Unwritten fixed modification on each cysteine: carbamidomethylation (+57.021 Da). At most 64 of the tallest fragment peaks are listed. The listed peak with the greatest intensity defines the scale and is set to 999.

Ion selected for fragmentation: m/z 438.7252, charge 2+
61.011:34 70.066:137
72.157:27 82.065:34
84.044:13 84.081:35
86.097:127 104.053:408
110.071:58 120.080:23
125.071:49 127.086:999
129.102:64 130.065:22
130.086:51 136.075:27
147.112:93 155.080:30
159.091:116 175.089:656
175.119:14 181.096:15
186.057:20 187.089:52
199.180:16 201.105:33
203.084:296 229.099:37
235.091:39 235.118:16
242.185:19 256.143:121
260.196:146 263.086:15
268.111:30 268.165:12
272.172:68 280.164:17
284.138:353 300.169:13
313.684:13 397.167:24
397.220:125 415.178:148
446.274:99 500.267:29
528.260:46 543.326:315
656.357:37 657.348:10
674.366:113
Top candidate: AMMPWLK (high)
Modified residues: none | Theoretical neutral mass: 875.4398 Da | Precursor error: -4.5 ppm | Bonds covered: 5 of 6 | Source protein: Ketol-acid reductoisomerase (NADP(+)) (ilvC, A0A0K2G8M2) | Position in protein: 321-327 | Protein's organism: Nitrospira moscoviensis | Neutral mass: 875.436 Da | Residues the ladder does not order: A1-M2
Fragment assignments: a_2+ at 175.09; Imm-M at 104.05; PW internal at 284.14; y_4+ at 543.33; b_2+ at 203.08; MPW internal at 415.18; y_2+ at 260.20; Imm-P at 70.07; Imm-L/I at 86.10; PWL internal at 397.22; PW-CO internal at 256.14; Imm-W at 159.09; y_5+ at 674.37; y_3+ at 446.27; y_1+ at 147.11; y_1-H2O+ at 129.10; y_1-NH3+ at 130.09; MPWL internal at 528.26; MM-CO internal at 235.09; MP internal at 229.10; Imm-K-NH3 at 84.08; MP-CO internal at 201.11; y_2-H2O+ at 242.19; MM internal at 263.09; WL internal at 300.17

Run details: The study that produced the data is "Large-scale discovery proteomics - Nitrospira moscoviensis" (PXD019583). Taxonomy: Nitrospira moscoviensis. Recorded for this sample: run type: fraction series; strain: M-1; genome: NZ_CP011801.1; material: cells; medium: NOB mineral salts medium with nitrite; setting: membrane bioreactor, steady state; extract: soluble protein fraction, high pH reversed-phase fractionated; fraction: high pH fraction 7. Peptides were produced with trypsin as the protease. Which instrument? Q Exactive.